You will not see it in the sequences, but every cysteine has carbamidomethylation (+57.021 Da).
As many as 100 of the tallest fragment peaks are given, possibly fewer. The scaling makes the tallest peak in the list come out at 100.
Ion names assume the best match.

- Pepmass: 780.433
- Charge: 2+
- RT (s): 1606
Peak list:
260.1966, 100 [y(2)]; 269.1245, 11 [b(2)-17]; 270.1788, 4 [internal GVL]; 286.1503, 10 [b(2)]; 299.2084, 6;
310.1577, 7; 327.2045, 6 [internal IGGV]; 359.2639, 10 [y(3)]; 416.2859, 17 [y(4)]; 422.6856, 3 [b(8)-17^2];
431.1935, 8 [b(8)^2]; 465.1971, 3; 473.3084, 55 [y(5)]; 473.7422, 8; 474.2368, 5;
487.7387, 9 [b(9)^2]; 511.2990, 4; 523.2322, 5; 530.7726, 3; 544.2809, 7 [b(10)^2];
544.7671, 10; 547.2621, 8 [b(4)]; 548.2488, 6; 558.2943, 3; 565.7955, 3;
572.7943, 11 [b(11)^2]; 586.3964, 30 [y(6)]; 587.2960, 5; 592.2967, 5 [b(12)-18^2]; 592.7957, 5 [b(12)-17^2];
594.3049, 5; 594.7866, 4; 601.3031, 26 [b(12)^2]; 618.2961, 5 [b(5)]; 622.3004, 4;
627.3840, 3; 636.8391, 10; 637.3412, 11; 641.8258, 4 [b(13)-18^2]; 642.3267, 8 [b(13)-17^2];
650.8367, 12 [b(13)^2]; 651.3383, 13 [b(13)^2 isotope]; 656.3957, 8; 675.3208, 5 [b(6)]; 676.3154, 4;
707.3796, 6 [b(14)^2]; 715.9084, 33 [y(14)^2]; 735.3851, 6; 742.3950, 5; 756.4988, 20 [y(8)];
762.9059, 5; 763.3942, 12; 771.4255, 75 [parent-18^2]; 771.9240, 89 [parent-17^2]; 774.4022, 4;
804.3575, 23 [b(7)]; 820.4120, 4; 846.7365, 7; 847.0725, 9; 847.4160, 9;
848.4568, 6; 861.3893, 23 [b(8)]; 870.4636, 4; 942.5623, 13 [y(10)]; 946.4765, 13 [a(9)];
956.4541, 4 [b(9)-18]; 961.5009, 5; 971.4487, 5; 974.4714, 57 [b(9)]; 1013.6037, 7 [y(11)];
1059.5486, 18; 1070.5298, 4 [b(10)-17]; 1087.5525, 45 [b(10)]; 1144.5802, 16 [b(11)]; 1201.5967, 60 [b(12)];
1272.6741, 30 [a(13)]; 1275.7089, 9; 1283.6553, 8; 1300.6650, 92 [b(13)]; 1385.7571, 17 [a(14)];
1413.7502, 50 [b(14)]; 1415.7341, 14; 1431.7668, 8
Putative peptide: ERFNAGEGIIGGVLK
Estimated probability: 99%
Modifications: none
Formula: C69H114N20O21
Calculated monoisotopic mass: 1558.8467 Da
Bond coverage: 13 of 14
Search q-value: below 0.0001
Measured neutral mass: 1558.851 Da

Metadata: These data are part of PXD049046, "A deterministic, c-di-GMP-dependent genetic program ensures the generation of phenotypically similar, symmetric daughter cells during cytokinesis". Sampled organism(s): Myxococcus xanthus. Conditions of this sample: material: cells; treatment: biotin 100 µM and cephalexin 35 µg/ml; time: 4 h; medium: 1% CTT liquid medium; extract: streptavidin enrichment of biotinylated proteins, on-bead tryptic digest. Protease for the digest: trypsin. The measurements used Orbitrap Exploris 480 as the mass spectrometer and HCD for fragmentation.